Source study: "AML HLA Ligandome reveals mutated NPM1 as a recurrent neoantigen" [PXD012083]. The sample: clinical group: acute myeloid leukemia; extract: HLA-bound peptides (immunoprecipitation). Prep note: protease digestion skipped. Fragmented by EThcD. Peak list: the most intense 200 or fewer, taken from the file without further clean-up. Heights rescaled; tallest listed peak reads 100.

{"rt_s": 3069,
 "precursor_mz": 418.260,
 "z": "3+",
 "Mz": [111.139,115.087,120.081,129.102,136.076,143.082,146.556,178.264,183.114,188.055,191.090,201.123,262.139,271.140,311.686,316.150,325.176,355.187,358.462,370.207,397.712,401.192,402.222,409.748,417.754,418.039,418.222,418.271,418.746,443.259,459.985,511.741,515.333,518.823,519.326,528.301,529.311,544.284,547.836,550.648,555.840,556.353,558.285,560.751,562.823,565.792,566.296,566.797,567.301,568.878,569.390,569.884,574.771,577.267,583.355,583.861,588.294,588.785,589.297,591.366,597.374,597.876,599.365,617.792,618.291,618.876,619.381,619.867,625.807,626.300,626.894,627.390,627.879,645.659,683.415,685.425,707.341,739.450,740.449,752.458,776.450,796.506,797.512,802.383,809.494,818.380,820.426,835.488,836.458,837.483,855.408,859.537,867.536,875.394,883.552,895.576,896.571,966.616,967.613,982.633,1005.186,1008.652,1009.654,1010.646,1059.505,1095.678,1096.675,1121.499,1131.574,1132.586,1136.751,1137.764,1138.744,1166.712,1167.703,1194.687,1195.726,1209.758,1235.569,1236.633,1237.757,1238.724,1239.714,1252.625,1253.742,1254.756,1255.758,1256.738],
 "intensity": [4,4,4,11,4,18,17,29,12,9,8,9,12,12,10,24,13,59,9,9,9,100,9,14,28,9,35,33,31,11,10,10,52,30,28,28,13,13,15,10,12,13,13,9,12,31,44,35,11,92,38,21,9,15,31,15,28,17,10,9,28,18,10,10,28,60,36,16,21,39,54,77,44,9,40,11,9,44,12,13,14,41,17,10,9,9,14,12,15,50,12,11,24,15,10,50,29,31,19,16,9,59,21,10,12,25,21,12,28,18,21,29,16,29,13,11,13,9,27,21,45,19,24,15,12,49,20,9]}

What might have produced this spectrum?
AAQVKAPLVLKD, confident

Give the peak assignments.
115.087 -> a2 | 143.082 -> b2 | 262.139 -> y2 | 271.140 -> b3 | 370.207 -> b4 | 515.333 -> c5 | 547.836 -> z10++ | 555.840 -> y10++ | 568.878 -> c11++ | 583.355 -> z11++ | 583.861 -> z11++ M+1 | 591.366 -> y11++ | 683.415 -> c7 | 739.450 -> z7 | 740.449 -> z7 M+1 | 796.506 -> c8 | 797.512 -> c8 M+1 | 867.536 -> z8 | 883.552 -> y8 | 895.576 -> c9 | 896.571 -> c9 M+1 | 966.616 -> z9 | 967.613 -> z9+H | 982.633 -> y9 | 1008.652 -> c10 | 1009.654 -> c10 M+1 | 1095.678 -> z10+H | 1096.675 -> z10+H M+1 | 1136.751 -> c11 | 1137.764 -> c11 M+1 | 1166.712 -> z11+H

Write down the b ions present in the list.
b2, b3 and b4.

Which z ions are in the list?
z7, z8, z9, z10 and z11.

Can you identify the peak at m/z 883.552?
The peak at m/z 883.552 belongs to y8, i.e. the last 8 residues (KAPLVLKD), charge 1+.

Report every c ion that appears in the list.
c5, c7, c8, c9, c10 and c11.